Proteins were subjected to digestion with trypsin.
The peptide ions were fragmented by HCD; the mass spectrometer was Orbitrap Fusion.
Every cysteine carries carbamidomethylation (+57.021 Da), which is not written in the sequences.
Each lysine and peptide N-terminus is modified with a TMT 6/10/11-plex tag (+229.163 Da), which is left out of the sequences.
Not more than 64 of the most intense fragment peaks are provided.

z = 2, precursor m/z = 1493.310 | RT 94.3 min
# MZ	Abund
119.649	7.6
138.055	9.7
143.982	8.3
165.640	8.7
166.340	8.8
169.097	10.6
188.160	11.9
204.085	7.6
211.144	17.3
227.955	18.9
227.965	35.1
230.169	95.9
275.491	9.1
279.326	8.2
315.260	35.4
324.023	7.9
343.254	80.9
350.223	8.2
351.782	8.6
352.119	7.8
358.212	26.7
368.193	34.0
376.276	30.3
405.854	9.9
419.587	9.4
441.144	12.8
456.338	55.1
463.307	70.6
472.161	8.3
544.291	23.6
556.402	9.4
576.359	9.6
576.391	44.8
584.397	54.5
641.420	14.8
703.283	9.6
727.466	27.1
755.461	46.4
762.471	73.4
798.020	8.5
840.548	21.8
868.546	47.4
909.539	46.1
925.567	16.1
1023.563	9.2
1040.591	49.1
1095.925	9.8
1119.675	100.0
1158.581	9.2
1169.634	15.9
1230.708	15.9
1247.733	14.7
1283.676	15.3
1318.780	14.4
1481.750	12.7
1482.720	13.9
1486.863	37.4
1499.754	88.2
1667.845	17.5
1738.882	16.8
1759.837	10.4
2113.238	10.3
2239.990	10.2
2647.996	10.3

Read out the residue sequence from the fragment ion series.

Since the precursor at m/z 1493.310 has charge 2+, its neutral mass is 2984.605 Da.

The y-ion series, read from the C-terminus, with a start of 19.018 (water plus a proton):
y1 376.276: +357.258 = K(+229.16)
y2 463.307: +87.031 = S
y3 576.391: +113.084 = L/I
y4 762.471: +186.080 = W
y5 909.539: +147.068 = F
y7 1119.675: +210.136 = a gap, perhaps L/I + P
y8 1247.733: +128.058 = Q
y9 1318.780: +71.047 = A
y11 1486.863: +168.083 = a gap, perhaps A + P
Step from the last y ion to MH+: 1498.75 = an open gap

From the N-terminus, the b series, with one proton (1.007) as its origin:
b1 343.254: +342.247 = L/I with the terminal +229.16
b2 456.338: +113.084 = L/I
b3 584.397: +128.059 = Q
b4 641.420: +57.023 = G
b5 755.461: +114.041 = N
b6 868.546: +113.085 = L/I
b7 925.567: +57.021 = G
b8 1040.591: +115.024 = D
b9 1169.634: +129.043 = E
b10 1283.676: +114.042 = N
b12 1499.754: +216.078 = a gap, perhaps D + T, or E + S
b14 1667.845: +168.091 = a gap, perhaps A + P
b15 1738.882: +71.037 = A

Partial sequence: LLQGNLGDEN[216.078 Da][168.091 Da]AQ[210.136 Da]FWLSK. I and L are not distinguished.

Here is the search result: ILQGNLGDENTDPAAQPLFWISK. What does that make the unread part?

216.078 Da is TD, whose residues add up to 216.075.
168.091 Da is PA, whose residues add up to 168.090.
210.136 Da is PL, whose residues add up to 210.137.
The peptide's calculated mass is 2984.601 Da.

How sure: almost certain
Assignments:
169.097 → PA internal
211.144 → PL internal
230.169 → whole tag
315.260 → a1
343.254 → b1
358.212 → PLF internal
368.193 → PAAQ internal
376.276 → y1
456.338 → b2
463.307 → y2
544.291 → PLFW internal
556.402 → a3
576.391 → y3
584.397 → b3
641.420 → b4
727.466 → a5
755.461 → b5
762.471 → y4
840.548 → a6
868.546 → b6
909.539 → y5
925.567 → b7
1023.563 → b8-NH3
1040.591 → b8
1119.675 → y7
1169.634 → b9
1230.708 → y8-NH3
1247.733 → y8
1283.676 → b10
1318.780 → y9
1481.750 → b12-H2O
1482.720 → b12-NH3
1486.863 → y11
1499.754 → b12
1667.845 → b14
1738.882 → b15